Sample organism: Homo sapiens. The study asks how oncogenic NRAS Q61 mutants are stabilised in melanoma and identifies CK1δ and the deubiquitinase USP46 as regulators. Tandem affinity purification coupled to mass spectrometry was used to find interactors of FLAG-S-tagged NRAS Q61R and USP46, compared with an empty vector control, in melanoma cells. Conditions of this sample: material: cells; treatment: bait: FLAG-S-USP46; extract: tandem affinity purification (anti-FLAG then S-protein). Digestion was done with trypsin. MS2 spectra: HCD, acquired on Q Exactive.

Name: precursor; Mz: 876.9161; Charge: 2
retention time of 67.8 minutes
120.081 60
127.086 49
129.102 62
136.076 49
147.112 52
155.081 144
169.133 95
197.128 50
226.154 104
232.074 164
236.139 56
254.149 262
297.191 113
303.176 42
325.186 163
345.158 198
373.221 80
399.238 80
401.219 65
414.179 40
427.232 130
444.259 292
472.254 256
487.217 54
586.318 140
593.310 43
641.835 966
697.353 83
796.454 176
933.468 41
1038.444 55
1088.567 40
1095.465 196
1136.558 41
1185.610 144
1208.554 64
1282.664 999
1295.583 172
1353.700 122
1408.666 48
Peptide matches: {"AC[+57.0215]LISLGYDVENDRQ": "99%"}
Molecular formula: C73H117N21O27S
Calculated mass: 1751.8148 Da
Precursor mass error: +1.6 ppm
Explained intensity: 16%
Backbone bonds with an ion: 7 of 14
Residues whose order the peaks leave open: A1-C2, Y8-D13, R14-Q15
Interpreted peaks: b_3 (345.158); y_9 (1095.465); y_11 (1295.583); b_2 (232.074); y_10 (1208.554); y_8 (1038.444); immonium Y (136.076); y_12 (1408.666); y_2 (303.176)